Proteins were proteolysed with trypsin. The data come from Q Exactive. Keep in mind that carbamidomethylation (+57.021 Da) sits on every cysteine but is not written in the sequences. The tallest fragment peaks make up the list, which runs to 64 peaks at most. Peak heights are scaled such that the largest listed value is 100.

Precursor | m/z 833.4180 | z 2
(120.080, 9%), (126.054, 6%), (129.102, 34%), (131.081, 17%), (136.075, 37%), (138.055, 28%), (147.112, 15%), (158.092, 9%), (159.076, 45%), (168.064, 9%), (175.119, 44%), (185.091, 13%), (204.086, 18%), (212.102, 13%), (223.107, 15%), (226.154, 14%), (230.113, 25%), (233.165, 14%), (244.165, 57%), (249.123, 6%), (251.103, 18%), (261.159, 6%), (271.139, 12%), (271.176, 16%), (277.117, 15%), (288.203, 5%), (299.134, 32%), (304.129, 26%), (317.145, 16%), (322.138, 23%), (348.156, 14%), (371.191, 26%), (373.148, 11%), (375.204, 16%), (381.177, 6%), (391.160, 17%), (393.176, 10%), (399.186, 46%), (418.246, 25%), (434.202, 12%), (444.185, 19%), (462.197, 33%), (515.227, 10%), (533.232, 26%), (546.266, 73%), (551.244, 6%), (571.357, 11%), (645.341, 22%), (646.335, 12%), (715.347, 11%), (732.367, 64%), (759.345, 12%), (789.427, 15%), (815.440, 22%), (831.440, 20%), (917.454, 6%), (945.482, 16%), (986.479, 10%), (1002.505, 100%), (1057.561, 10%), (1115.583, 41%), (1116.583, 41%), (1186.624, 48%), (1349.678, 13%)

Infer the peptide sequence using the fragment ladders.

Precursor record: m/z 833.4180 | charge 2+ | neutral mass 1664.821 Da.

y series, reading in from the C-terminus, initial value water plus a proton (19.018):
y1 147.112: +128.094 = K
y2 244.165: +97.053 = P
y3 375.204: +131.039 = M
y5 546.266: +171.062 = maybe G + N; order not shown
y6 645.341: +99.075 = V
y7 732.367: +87.026 = S
y8 831.440: +99.073 = V
y9 945.482: +114.042 = N
y10 1002.505: +57.023 = G
y11 1115.583: +113.078 = L/I
y12 1186.624: +71.041 = A
y13 1349.678: +163.054 = Y
Between the last y ion and the whole peptide (MH+): 316.15 = maybe C(+57.02) + R; order not shown

Take a proton (1.007) as the start and read the b series from the N-terminus:
b2 159.076: +158.069 = maybe A + S, or G + T; order not shown
b3 230.113: +71.037 = A
b4 317.145: +87.032 = S
b6 551.244: +234.099 = maybe A + Y, or F + S, or H + P; order not shown

Partial sequence: <gap 158.069>ASYALGNVSV<gap 171.062>MPK. Any L could be I.

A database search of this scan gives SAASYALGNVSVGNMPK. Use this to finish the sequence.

158.069: SA, 158.069 by calculation
171.062: GN, 171.064 by calculation
Peptide mass: 1664.819 Da (calculated).

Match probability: 99%
Fragment matches:
  1002.505 y10
  546.266 y5
  732.367 y7
  244.165 y2
  1186.624 y12
  159.076 b2
  1116.583 y11 isotope
  1115.583 y11
  136.075 imm(Y)
  129.102 y1-H2O
  462.197 b5-H2O
  299.134 b4-H2O
  533.232 b6-H2O
  304.129 internal ASY-H2O
  230.113 b3
  322.138 internal ASY
  645.341 y6
  831.440 y8
  251.103 internal SY
  131.081 a2
  945.482 y9
  375.204 y3
  317.145 b4
  147.112 y1
  223.107 internal SY-CO
  226.154 y2-H2O
  212.102 b3-H2O
  1349.678 y13
  271.139 internal GNV
  715.347 y7-NH3
  393.176 internal AASY
  551.244 b6